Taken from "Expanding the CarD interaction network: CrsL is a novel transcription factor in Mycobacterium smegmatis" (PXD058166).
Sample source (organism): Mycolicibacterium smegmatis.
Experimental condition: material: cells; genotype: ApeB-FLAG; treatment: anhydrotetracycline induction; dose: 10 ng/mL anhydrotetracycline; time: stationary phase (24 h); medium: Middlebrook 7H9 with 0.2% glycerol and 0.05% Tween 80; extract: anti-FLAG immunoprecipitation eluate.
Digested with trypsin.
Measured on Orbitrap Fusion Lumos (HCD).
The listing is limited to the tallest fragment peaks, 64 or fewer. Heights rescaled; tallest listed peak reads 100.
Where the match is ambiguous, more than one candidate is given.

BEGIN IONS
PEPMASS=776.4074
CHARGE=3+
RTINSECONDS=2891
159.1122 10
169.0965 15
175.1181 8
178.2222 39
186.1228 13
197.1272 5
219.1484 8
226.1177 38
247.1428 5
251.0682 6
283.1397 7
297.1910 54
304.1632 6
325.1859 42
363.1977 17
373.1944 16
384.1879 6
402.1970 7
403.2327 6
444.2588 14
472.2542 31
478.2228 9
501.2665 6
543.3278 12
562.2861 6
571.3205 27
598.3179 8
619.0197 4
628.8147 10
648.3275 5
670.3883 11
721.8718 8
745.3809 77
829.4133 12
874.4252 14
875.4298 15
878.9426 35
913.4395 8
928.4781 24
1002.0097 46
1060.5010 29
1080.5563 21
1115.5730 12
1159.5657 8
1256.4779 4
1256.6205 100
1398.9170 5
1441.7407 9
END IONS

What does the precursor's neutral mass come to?
The m/z less the proton mass (1.00728), all multiplied by 3, is 2326.200 Da.

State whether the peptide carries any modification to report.
Negative.

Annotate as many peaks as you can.
mz,ion
175.1181,y1 +R
363.1977,y3 +ST
478.2228,y4 +D
648.3275,y6 +AV
745.3809,y7 +P
373.1944,y7^2+
874.4252,y8 +E
1060.5010,y9 +W
1159.5657,y10 +V
1256.6205,y11 +P
628.8147,y11^2+
1441.7407,y13 +GK
829.4133,y15^2+ +TD
878.9426,y16^2+ +V
928.4781,y17^2+ +V
1002.0097,y18^2+ +F
1115.5730,y21^2+ +AGV
169.0965,b2 +PA
226.1177,b3 +G
325.1859,b4 +V
472.2542,b5 +F
571.3205,b6 +V
670.3883,b7 +V
297.1910,a4
444.2588,a5
543.3278,a6
186.1228,internal GK
197.1272,internal PV
219.1484,internal VF-CO
247.1428,internal VF
304.1632,internal GVF
402.1970,internal TDGK
403.2327,internal GVFV
875.4298,y8 M+1

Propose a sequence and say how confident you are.
PAGVFVVTDGKPVWEPAVDSTR (prob. 99%)

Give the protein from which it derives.
Uncharacterized protein (MSMEI_3460, I7FMK1), residues 65 to 86.

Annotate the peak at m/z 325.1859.
The peak at m/z 325.1859 is b4: the first 4 residues (PAGV), charge 1+.

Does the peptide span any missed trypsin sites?
No missed cleavages.

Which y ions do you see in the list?
y1, y3, y4, y6, y7, y8, y9, y10, y11, y13, y15, y16, y17, y18 and y21.